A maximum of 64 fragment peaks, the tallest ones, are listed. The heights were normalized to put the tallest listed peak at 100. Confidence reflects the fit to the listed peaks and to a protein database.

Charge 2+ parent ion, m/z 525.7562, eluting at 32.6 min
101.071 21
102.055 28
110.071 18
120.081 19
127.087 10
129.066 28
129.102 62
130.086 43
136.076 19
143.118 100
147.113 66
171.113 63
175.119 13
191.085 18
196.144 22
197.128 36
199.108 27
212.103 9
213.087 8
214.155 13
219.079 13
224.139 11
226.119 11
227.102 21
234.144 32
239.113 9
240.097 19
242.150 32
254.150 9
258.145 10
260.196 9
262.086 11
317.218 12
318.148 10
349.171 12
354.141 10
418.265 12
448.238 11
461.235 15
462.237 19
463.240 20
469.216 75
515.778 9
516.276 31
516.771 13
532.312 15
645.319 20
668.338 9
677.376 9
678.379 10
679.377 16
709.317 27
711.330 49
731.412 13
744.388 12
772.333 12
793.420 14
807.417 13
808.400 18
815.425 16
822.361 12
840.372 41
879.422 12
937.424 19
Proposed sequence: IPEGESGFSK
Certainty: probable, 90%
PTMs: none; Elemental formula: C46H71N11O17; Precursor error: -4.8 ppm; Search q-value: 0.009; Protein: Endosome/lysosome-associated apoptosis and autophagy regulator 1 (ELAPOR1, Q6UXG2); Protein positions: 723-732; Order not shown by the fragments: G4-F8
Peak annotations: immonium E at 102.06 | immonium F at 120.08 | y1-H2O at 129.10 | y1-NH3 at 130.09 | y1 at 147.11 | y2 at 234.14 | y9^2+ at 469.22 | y7 at 711.33 | y8-H2O at 822.36 | y8 at 840.37 | y9 at 937.42

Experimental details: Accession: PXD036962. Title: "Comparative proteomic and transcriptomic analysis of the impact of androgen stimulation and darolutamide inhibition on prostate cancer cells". Sample source (organism): Homo sapiens. Experimental condition: strain: VCaP; material: prostate cancer cell line. The enzyme used for digestion was trypsin. These are HCD spectra acquired on Q Exactive Plus.